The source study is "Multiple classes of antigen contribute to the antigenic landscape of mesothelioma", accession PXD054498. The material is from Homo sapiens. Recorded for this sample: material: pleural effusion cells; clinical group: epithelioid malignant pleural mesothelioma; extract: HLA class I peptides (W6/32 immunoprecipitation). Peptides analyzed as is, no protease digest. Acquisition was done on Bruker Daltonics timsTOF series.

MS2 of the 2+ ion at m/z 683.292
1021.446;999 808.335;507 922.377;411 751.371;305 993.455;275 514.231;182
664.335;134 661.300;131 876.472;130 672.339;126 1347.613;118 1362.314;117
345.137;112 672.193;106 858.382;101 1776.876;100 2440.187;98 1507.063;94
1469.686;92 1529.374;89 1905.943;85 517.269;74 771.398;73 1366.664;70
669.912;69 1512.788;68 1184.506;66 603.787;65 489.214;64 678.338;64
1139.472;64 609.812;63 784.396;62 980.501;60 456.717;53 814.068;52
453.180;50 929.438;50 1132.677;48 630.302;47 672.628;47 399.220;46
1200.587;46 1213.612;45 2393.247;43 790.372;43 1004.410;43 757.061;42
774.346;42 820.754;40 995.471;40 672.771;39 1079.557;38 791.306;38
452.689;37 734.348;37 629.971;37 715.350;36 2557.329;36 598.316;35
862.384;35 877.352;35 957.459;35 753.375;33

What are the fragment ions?
mz,ion
514.231,b4
661.300,b5
808.335,b6
922.377,b7
1021.446,b8
1184.506,b9
791.306,b6-NH3
858.382,b7-CH4SO
452.689,b7-H2O++
453.180,b7-NH3++
957.459,b8-CH4SO
1004.410,b8-NH3
993.455,a8

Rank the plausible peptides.
RNQDFM(ox)NVYY
Assignment confidence: 99%

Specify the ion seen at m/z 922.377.
You are looking at b7 at m/z 922.377, which corresponds to the first 7 residues (RNQDFMN), charge 1+.

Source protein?
Exocyst complex component 7 (EXOC7, Q9UPT5), residues 211 to 220.

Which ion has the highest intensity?
The peak at m/z 1021.446 is the ion b8, which here means the first 8 residues (RNQDFMNV), charge 1+.

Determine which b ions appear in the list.
b4, b5, b6, b7, b8 and b9.